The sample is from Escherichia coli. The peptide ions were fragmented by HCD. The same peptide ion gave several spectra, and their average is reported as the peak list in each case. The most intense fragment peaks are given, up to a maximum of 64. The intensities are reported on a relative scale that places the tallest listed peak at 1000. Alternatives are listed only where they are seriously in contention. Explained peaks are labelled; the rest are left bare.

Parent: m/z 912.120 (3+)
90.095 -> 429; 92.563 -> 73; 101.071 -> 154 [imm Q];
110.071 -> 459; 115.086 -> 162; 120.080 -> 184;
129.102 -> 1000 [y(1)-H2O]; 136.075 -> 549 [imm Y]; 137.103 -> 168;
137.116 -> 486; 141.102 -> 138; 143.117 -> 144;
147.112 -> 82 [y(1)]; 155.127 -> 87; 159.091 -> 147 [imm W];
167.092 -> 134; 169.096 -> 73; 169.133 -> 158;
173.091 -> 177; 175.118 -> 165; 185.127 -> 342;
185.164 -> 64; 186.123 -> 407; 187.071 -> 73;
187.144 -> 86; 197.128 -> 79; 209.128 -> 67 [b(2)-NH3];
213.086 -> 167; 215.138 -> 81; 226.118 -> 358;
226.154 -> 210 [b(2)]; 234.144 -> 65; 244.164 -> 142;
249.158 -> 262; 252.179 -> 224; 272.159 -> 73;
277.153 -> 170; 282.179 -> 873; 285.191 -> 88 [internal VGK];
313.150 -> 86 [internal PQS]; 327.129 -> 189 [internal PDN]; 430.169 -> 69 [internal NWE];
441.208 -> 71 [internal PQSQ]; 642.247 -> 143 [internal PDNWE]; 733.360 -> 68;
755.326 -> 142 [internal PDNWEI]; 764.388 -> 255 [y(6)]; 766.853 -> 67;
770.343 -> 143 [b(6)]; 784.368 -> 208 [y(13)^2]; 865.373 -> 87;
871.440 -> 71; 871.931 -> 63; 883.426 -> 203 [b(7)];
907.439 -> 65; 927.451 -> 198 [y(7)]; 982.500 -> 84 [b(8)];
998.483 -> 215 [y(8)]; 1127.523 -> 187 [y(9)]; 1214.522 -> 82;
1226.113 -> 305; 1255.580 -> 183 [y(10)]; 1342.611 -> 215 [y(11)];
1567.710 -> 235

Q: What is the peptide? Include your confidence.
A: KPDNWEIVGKPQSQEAYGC[Carbamidomethyl]MLRK
Assignment confidence: secure

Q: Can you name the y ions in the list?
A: y1, y6, y7, y8, y9, y10, y11 and y13.